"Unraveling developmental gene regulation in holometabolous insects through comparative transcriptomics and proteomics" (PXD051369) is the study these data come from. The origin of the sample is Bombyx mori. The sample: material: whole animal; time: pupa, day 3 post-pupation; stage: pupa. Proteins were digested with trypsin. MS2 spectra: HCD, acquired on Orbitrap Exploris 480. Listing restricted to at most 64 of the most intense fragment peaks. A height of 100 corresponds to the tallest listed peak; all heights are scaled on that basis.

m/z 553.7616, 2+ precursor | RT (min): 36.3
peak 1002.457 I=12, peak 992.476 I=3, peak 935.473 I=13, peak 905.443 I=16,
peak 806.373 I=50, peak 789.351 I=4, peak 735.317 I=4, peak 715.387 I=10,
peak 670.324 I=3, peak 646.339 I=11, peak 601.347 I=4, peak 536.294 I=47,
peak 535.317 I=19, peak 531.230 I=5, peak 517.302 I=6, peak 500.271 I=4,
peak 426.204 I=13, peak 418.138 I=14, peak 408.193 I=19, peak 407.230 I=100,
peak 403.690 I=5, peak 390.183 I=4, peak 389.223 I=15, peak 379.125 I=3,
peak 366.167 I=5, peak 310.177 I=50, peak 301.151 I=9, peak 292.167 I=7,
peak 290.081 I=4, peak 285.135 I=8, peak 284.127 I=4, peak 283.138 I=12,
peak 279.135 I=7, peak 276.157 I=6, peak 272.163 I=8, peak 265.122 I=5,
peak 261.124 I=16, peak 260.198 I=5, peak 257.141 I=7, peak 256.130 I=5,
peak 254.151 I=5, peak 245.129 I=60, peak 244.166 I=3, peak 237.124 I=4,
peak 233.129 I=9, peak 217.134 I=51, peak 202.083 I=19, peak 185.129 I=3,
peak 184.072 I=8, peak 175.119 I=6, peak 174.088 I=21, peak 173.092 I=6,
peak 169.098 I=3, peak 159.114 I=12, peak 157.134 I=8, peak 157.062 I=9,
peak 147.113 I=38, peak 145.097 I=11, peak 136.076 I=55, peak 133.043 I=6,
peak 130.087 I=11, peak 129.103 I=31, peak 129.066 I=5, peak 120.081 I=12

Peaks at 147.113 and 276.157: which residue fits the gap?
They sit 129.044 apart, and that matches glutamate (E) (residue mass 129.043).

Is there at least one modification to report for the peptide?
Yes, specifically carbamidomethylation on C4.

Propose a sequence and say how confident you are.
NSVC[Carbamidomethyl]EQLEK - 0.99

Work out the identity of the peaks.
129.103 → y1-H2O
130.087 → y1-NH3
133.043 → imm C(cam)
147.113 → y1
174.088 → a2
184.072 → b2-H2O
202.083 → b2
276.157 → y2
283.138 → b3-H2O
284.127 → b3-NH3
301.151 → b3
403.690 → y6++
418.138 → int. C[Carbamidomethyl]EQ
500.271 → y4-NH3
517.302 → y4
646.339 → y5
789.351 → y6-NH3
806.373 → y6
905.443 → y7
992.476 → y8

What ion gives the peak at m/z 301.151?
mz=301.151; ion=b3; description=the first 3 residues (NSV), charge 1+

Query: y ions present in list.
y1, y2, y4, y5, y6, y7 and y8.

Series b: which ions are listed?
b2 and b3.